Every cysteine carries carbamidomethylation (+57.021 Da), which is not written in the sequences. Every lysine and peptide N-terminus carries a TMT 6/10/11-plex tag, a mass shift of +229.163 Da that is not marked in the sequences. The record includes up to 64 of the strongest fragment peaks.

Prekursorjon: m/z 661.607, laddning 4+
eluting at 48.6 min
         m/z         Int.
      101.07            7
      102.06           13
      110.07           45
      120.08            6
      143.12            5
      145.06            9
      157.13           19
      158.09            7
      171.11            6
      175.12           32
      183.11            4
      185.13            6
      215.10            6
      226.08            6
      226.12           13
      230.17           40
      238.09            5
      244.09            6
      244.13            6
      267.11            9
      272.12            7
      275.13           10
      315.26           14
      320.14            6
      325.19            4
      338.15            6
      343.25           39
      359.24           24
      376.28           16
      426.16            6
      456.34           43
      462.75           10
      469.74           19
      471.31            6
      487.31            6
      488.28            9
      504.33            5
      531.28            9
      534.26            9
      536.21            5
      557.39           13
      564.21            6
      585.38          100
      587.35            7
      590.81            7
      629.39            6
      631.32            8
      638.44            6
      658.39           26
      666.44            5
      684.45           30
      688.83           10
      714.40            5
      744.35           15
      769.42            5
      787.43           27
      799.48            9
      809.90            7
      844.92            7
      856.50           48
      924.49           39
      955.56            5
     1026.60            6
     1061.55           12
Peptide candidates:
- LLEVN(deam)GVALQDAEHHEAVEALR, 99%
Modified residues: deamidation on N5 | Calculated monoisotopic mass: 2642.3867 Da | Share of listed intensity explained: 82% | Protein's organism: Mus musculus | Precursor neutral mass: 2642.399 Da | Order not fixed by the main ion series: L9-Q10, A12-E13, A20-L21
Fragment ions: b3 = 585.38, b6 = 856.50, imm H = 110.07, b2 = 456.34, cleaved tag = 230.17, b1 = 343.25, y8 = 924.49, y1 = 175.12, b4 = 684.45, y7 = 787.43, y6 = 658.39, y3 = 359.24, internal-AL-CO = 157.13, y13-NH3++ = 744.35, a1 = 315.26, imm E = 102.06, a3 = 557.39, y9 = 1061.55, internal-HH = 275.13, y12++ = 688.83, y8++ = 462.75, b5 = 799.48, y4 = 488.28, internal-EH = 267.11, y9++ = 531.28, y11++ = 631.32, internal-VN(deam)G = 272.12, y15++ = 844.92, y5 = 587.35, y1-NH3 = 158.09, imm Q = 101.07, internal-AEH-H2O = 320.14, b8 = 1026.60, internal-AL = 185.13, internal-QD = 244.09, internal-VA = 171.11, internal-VN(deam) = 215.10, internal-AEH = 338.15, y7-H2O = 769.42, b7 = 955.56, internal-VA-CO = 143.12, b4-H2O = 666.44

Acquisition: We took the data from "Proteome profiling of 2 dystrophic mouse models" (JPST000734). The sample comes from Mus musculus. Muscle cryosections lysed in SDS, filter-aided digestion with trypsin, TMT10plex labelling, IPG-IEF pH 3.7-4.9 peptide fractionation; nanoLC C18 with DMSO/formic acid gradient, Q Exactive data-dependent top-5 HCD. The sample: strain: C57BL/6 background; material: tibialis anterior muscle; health: mixed: healthy and Duchenne muscular dystrophy models; time: 80 weeks of age; multiplexed genotypes: wild type, mdx, mdx52 (3 mice each); fraction: IEF fraction 28. The peptides result from digestion with trypsin. Mass spectrometer: Q Exactive. Fragmentation method: HCD.